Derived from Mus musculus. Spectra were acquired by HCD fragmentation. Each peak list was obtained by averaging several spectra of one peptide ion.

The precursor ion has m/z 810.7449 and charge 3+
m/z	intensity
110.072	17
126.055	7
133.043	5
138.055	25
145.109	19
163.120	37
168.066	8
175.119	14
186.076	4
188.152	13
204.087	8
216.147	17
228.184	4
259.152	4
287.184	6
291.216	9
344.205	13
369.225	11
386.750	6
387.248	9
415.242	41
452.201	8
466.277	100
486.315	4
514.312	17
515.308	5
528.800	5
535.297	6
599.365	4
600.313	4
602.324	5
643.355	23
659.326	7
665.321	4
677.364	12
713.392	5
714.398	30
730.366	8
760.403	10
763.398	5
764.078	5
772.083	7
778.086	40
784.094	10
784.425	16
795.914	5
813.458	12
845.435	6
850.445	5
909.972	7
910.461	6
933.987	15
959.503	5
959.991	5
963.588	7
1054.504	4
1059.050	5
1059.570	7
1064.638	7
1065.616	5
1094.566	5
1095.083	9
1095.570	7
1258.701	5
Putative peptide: [iTRAQ4plex]-AAGAVEAVC[Carbamidomethyl]TGHTGK[iTRAQ4plex]VS[Phospho]PPPR
Reliability: firm, 99%
Other contenders: none close
Modifications: an iTRAQ 4-plex tag on the N-terminus, carbamidomethylation on C9, an iTRAQ 4-plex tag on K15 and phosphorylation on S17
Calculated monoisotopic mass: 2429.2130 Da
Share of listed intensity explained: 64%
Protein: Serine/threonine-protein phosphatase 6 regulatory subunit 2 (Ppp6r2, Q8R3Q2)
Location: 804-824
Taxon: Mus musculus
Peaks accounted for:
mz,ion
175.119,y_1
369.225,y_3
466.277,y_4
216.147,b_1
287.184,b_2
344.205,b_3
415.242,b_4
514.312,b_5
643.355,b_6
714.398,b_7
813.458,b_8
535.297,y_5-98
963.588,y_8-98
1064.638,y_9-98
760.403,y_13-98^2
909.972,y_16-98^2
959.503,y_17-98^2
1059.050,y_20-98^2
933.987,b_17-98^2
188.152,a_1
387.248,a_4
486.315,a_5
778.086,parent-98^3
110.072,immonium H
133.043,immonium C(cam)
145.109,intact tag
515.308,b_5 13C
910.461,y_16-98^2 13C
959.991,y_17-98^2 13C
1059.570,y_20-98^2 13C